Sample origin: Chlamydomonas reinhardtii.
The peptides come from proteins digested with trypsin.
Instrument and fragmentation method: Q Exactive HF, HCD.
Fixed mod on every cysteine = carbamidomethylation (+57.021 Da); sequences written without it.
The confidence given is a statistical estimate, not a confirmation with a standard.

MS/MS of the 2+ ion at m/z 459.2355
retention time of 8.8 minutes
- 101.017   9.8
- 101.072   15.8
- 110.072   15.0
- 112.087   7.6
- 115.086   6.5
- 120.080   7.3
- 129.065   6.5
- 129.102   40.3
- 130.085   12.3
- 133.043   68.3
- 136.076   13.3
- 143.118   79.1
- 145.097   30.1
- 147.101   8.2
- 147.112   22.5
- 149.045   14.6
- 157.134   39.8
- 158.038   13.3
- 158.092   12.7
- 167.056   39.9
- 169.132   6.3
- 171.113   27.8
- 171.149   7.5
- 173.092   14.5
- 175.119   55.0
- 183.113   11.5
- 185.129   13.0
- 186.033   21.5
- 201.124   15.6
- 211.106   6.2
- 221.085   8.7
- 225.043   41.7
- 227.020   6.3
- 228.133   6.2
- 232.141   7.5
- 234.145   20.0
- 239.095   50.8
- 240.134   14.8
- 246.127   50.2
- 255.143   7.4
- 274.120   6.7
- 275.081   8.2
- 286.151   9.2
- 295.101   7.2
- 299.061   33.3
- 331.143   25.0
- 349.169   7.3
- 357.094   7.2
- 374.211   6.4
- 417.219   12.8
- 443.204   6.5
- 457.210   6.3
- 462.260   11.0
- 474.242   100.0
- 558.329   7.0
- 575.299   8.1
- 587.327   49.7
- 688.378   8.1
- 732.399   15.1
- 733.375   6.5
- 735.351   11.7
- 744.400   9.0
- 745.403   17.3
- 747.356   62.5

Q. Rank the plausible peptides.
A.
1. AVCLGGQGR	99%

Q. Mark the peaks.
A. {"y5": 474.24, "a2": 143.12, "C(cam) immonium": 133.04, "y7": 747.36, "y1": 175.12, "y6": 587.33, "b2": 171.11, "b3": 331.14, "Q immonium": 101.07, "y4": 417.22, "y1-17": 158.09, "R-17 immonium": 112.09, "y2": 232.14, "y5-17": 457.21, "internal LGG": 228.13}